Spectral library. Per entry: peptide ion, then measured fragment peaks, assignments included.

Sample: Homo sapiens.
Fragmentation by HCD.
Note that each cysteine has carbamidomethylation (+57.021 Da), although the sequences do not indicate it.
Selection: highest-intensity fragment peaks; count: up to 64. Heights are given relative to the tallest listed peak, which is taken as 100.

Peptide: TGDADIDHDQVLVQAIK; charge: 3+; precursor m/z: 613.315
<peaks>
(120.081,18%)
(129.102,52%) = y1-H2O
(130.086,31%) = y1-NH3
(131.082,65%) = a2
(136.076,18%)
(147.113,55%) = y1
(157.134,12%)
(159.077,100%) = b2
(175.120,33%)
(200.104,14%) = internal QA
(201.124,21%)
(202.119,17%)
(213.160,12%) = internal VL
(228.135,36%) = internal QV
(244.093,16%) = internal DQ
(253.093,13%) = internal DH
(254.150,15%)
(256.093,12%) = b3-H2O
(260.197,50%) = y2
(274.104,60%) = b3
(299.172,26%) = internal VQA
(302.098,21%) = internal DAD
(311.106,14%)
(331.234,42%) = y3
(355.071,21%)
(357.067,25%)
(359.121,21%) = internal GDAD
(406.700,15%)
(410.175,29%)
(412.257,15%) = internal LVQA
(442.267,19%) = y4-NH3
(455.263,19%)
(459.293,37%) = y4
(481.204,12%) = internal DIDH
(558.362,33%) = y5
(571.356,77%)
(575.833,27%) = y10 2+
(597.337,31%)
(633.350,20%) = y11 2+
(671.444,23%) = y6
(696.298,12%)
(708.341,16%)
(747.407,15%) = y13 2+
(770.519,13%) = y7
(782.927,21%) = y14 2+
(807.405,15%)
(812.397,15%)
(840.441,24%) = y15 2+
(883.434,12%)
(884.439,18%)
(894.402,18%)
(898.575,14%) = y8
(910.362,23%)
(967.384,12%)
(1009.424,26%)
(1013.612,22%) = y9
(1066.454,17%)
(1106.557,11%)
(1122.519,13%)
(1150.665,14%) = y10
(1167.508,13%) = b11
(1179.541,12%)
(1221.597,13%)
(1265.703,14%) = y11
</peaks>
Probability: 99%

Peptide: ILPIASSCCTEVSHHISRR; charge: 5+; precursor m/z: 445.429
<peaks>
(102.055,10%) = immonium E
(105.066,14%)
(110.072,13%) = immonium H
(116.017,25%)
(120.081,10%)
(129.102,14%)
(133.043,48%) = immonium C(cam)
(136.076,9%)
(147.113,12%)
(159.077,7%) = internal AS
(167.056,12%)
(175.119,26%) = y1
(183.150,51%) = internal LP-CO
(186.124,18%)
(187.145,16%)
(199.181,58%) = a2
(203.103,9%) = internal TE-CO
(211.145,35%) = internal LP
(227.176,29%) = b2
(230.150,11%)
(231.098,7%) = internal TE
(248.071,7%) = internal SC
(248.161,36%)
(282.145,12%)
(282.182,30%) = internal PIA
(290.185,8%)
(300.156,9%)
(324.228,10%) = b3
(334.702,17%) = y5 2+
(338.711,65%)
(341.019,9%)
(349.209,12%)
(351.203,7%)
(359.029,99%)
(359.193,17%) = internal IASS
(368.202,8%)
(369.216,9%) = internal PIAS
(403.231,15%) = y6 2+
(410.240,13%)
(428.251,58%)
(429.090,13%)
(438.235,10%) = y7-NH3 2+
(455.263,7%)
(461.230,7%) = y11 3+
(461.564,7%) = y11 3+ iso1
(473.273,12%)
(487.770,8%) = y8-NH3 2+
(496.281,86%) = y8 2+
(514.907,9%)
(518.289,9%)
(551.797,19%) = y9-H2O 2+
(560.803,73%) = y9 2+
(579.361,13%)
(602.322,9%) = y10-H2O 2+
(602.817,11%) = y10-NH3 2+
(611.326,100%) = y10 2+
(636.831,18%)
(651.368,8%) = y5-NH3
(675.364,14%)
(676.417,22%)
(682.832,12%) = y11-NH3 2+
(691.342,65%) = y11 2+
(771.354,10%) = y12 2+
(771.856,13%) = y12 2+ iso1
</peaks>
Probability: 99%

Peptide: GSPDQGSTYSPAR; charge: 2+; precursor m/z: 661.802
<peaks>
(119.568,1%)
(145.060,2%) = b2
(175.119,4%) = y1
(185.092,4%) = internal SP
(213.087,26%) = internal PD
(230.112,5%)
(231.330,2%)
(232.061,4%)
(241.683,2%)
(275.598,2%)
(297.025,2%)
(341.145,26%) = internal PDQ
(343.209,19%) = y3
(430.240,25%) = y4
(450.163,3%)
(459.701,2%)
(467.188,4%) = b5-H2O
(474.728,4%) = y9-H2O 2+
(485.197,4%) = b5
(493.294,3%)
(568.242,3%)
(571.765,4%)
(572.264,4%)
(580.771,17%) = y11-H2O 2+
(581.264,17%) = y11-NH3 2+
(589.775,100%) = y11 2+
(593.304,14%) = y5
(625.786,3%)
(646.331,3%)
(652.792,5%) = prec-H2O 2+
(653.302,4%)
(694.356,21%) = y6
(781.384,20%) = y7
(838.406,67%) = y8
(887.365,3%)
(949.438,10%) = y9-NH3
(966.465,29%) = y9
(967.481,7%)
(1081.492,28%) = y10
(1178.549,5%) = y11
</peaks>
Probability: 99%

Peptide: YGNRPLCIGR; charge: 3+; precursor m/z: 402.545
<peaks>
(84.081,20%)
(86.097,51%) = immonium L/I
(91.055,3%)
(101.071,6%)
(110.071,6%)
(112.088,2%) = immonium R-NH3
(113.071,2%)
(115.087,2%)
(116.071,2%)
(119.049,8%)
(120.081,10%)
(129.067,1%)
(129.103,18%)
(130.086,6%)
(131.082,2%)
(133.043,2%) = immonium C(cam)
(136.076,89%) = immonium Y
(136.353,2%)
(141.103,3%)
(147.044,15%)
(147.113,9%)
(149.023,2%)
(157.134,11%)
(158.092,3%) = y1-NH3
(175.119,12%) = y1
(183.686,2%)
(185.128,6%)
(185.165,10%)
(193.098,2%) = a2
(197.130,2%)
(199.180,1%)
(201.123,3%)
(212.105,2%)
(213.159,5%)
(215.114,2%) = y2-NH3
(221.094,2%) = b2
(232.142,5%) = y2
(242.150,2%)
(246.125,2%) = b4 2+
(267.604,2%)
(294.666,3%)
(328.171,3%) = internal GNR
(337.192,2%)
(345.224,9%) = y3
(350.223,15%)
(423.259,2%)
(448.254,2%)
(451.479,2%)
(486.304,2%)
(493.268,12%) = y8 2+
(505.255,3%) = y4
(510.312,3%)
(512.778,2%)
(513.269,3%) = y9-NH3 2+
(521.783,100%) = y9 2+
(544.313,3%)
(550.301,2%)
(555.984,2%)
(590.329,3%)
(622.331,11%)
(690.368,2%)
(715.389,9%) = y6
(825.191,2%)
(902.966,2%)
</peaks>
Probability: 99%

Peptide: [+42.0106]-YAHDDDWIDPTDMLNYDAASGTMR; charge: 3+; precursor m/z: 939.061
<peaks>
(129.102,5%)
(136.076,7%) = immonium Y
(169.134,4%)
(175.119,6%) = y1
(181.098,5%)
(185.091,4%) = internal DP-CO
(197.129,5%)
(213.087,4%) = internal DP
(284.159,8%)
(294.952,5%)
(296.124,21%) = internal DPT-H2O
(301.112,15%)
(306.157,5%) = y2
(310.176,6%)
(314.134,48%) = internal DPT
(397.242,5%)
(411.150,9%)
(415.253,5%)
(429.162,31%) = internal DPTD
(445.175,7%) = internal PTDM
(452.273,4%)
(464.228,8%) = y4
(509.991,5%)
(529.196,5%) = b4
(551.262,34%) = y5
(558.259,5%) = internal PTDML
(619.160,4%)
(622.297,29%) = y6
(644.220,6%)
(671.298,8%)
(672.300,22%) = internal PTDMLN
(693.336,34%) = y7
(732.940,5%)
(759.255,33%) = b6
(768.425,9%)
(779.874,6%)
(780.378,8%)
(790.345,7%) = y8-H2O
(808.361,64%) = y8
(821.859,17%) = y15 2+
(917.345,16%) = a7
(940.778,29%)
(945.334,35%) = b7
(968.370,7%)
(971.423,47%) = y9
(1058.418,53%) = b8
(1068.442,7%) = y10-NH3
(1085.466,83%) = y10
(1088.908,7%)
(1091.466,7%)
(1113.371,5%)
(1173.445,100%) = b9
(1187.559,39%)
(1188.568,39%)
(1198.548,23%) = y11
(1199.568,16%)
(1202.633,6%)
(1203.632,7%)
(1274.576,8%)
(1275.573,17%)
(1276.597,6%)
(1349.701,10%)
(1362.630,9%)
(1618.590,9%)
</peaks>
Probability: 99%